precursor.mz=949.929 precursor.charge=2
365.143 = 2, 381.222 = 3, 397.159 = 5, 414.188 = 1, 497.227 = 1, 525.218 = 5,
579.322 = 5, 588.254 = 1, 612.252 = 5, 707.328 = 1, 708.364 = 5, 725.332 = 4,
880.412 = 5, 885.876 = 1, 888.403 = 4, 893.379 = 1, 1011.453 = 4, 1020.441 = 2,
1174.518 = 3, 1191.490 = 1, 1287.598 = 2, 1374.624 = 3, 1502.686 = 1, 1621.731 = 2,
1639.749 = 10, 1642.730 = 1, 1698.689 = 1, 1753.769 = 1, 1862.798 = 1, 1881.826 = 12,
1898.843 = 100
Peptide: C(+57.02)VHQSLYMGDEPTPHK (very high, 99%)
Mods: carbamidomethylation on C1
Calculated monoisotopic mass: 1897.8451 Da
Share of listed intensity explained: 87%
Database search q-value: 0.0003
Neutral mass: 1897.843 Da
Peak assignments: 381.222 (y3) | 579.322 (y5) | 708.364 (y6) | 880.412 (y8) | 1011.453 (y9) | 1174.518 (y10) | 1287.598 (y11) | 1374.624 (y12) | 1502.686 (y13) | 1639.749 (y14) | 397.159 (b3) | 525.218 (b4) | 612.252 (b5) | 725.332 (b6) | 888.403 (b7) | 1191.490 (b10) | 497.227 (y9-H2O++) | 1621.731 (y14-H2O) | 707.328 (b6-H2O) | 1898.843 (prec)

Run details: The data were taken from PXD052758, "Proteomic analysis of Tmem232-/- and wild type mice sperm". The sample was taken from Mus musculus. The sample: material: sperm from caudal epididymis; time: 8 weeks old; multiplexed genotypes: Tmem232 knockout and wild type. Protein cleavage by trypsin. The mass spectrometer was timsTOF Pro. Fragments with a clear isotope pattern were recalculated as singly charged ions.